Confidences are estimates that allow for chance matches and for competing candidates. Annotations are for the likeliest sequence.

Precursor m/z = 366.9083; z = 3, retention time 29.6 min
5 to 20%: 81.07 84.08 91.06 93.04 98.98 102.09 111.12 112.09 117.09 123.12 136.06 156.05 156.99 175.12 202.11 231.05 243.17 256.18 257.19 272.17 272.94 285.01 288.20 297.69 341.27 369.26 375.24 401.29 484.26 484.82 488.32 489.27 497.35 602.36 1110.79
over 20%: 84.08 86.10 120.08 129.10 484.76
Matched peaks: y(2) +RL at 288.20, y(3) +I at 401.29, y(4) +S at 488.32, y(5) +N at 602.36, b(2) +RV at 256.18, b(3) +I at 369.26, b(4) +K at 497.35, b(2)-NH3^2+ at 120.08, b(5)-NH3^2+ at 297.69, a(3) at 341.27, imm K-NH3 at 84.08, imm L/I at 86.10, imm R-NH3 at 112.09
ID: RVIKNSIRL
ID confidence: 0.99
Formula: C48H91N17O12
Explained intensity: 47%
Backbone bonds with an ion: 6 of 8
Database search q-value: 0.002
Organism: Homo sapiens
Measured neutral mass: 1097.703 Da

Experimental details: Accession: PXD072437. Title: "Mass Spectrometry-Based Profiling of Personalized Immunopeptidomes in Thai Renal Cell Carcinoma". Sample organism: Homo sapiens. Sample conditions: material: kidney tumour tissue; clinical group: renal cell carcinoma; extract: HLA class I immunopeptides (W6/32 immunoprecipitation); fraction: 2. No enzymatic digestion preceded the measurement of these peptides. These spectra were measured on Q Exactive HF.